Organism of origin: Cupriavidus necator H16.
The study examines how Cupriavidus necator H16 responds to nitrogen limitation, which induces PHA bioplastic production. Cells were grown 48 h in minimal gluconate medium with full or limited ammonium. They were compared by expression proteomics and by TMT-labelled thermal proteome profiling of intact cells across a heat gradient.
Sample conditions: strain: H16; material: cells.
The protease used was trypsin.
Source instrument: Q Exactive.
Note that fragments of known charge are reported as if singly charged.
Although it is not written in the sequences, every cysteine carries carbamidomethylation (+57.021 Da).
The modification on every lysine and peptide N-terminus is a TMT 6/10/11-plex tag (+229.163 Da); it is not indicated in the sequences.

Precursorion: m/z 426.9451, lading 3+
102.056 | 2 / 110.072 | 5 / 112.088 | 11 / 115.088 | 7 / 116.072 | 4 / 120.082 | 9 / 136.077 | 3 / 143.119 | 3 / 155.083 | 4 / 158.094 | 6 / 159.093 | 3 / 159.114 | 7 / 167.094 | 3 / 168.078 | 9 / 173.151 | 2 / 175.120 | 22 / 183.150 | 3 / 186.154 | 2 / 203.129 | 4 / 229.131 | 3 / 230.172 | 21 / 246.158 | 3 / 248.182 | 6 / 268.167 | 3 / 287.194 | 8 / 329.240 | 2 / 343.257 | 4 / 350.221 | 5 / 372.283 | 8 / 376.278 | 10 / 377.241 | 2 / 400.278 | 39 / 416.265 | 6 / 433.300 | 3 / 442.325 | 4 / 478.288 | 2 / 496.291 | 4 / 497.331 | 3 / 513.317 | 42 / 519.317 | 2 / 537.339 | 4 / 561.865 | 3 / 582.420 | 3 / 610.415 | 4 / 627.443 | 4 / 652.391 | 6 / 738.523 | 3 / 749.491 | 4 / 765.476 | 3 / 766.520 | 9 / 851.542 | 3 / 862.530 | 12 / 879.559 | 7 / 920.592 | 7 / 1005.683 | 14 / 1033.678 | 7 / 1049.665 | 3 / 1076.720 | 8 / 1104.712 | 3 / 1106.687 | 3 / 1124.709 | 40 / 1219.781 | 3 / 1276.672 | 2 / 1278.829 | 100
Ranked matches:
* GLPLRPGIAR (prob. 99%)
Calculated mass: 1277.8135 Da | Bond coverage: 9 of 9 | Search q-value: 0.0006 | Precursor neutral mass: 1277.813 Da | Termini: one end was not made by the enzyme | Order taken from the database: none
Peak identities:
112.088  immonium R-NH3
158.094  y1-NH3
175.120  y1
229.131  y2-NH3
230.172  cleaved tag
246.158  y2
268.167  PGI internal
287.194  b1
372.283  a2
400.278  b2
416.265  y4
496.291  y5-NH3
497.331  b3
513.317  y5
582.420  a4
610.415  b4
652.391  y6-NH3
738.523  a5
749.491  b5-NH3
765.476  y7-NH3
766.520  b5
862.530  y8-NH3
879.559  y8
920.592  b7
1005.683  a8
1033.678  b8
1076.720  a9
1104.712  b9
1278.829  prec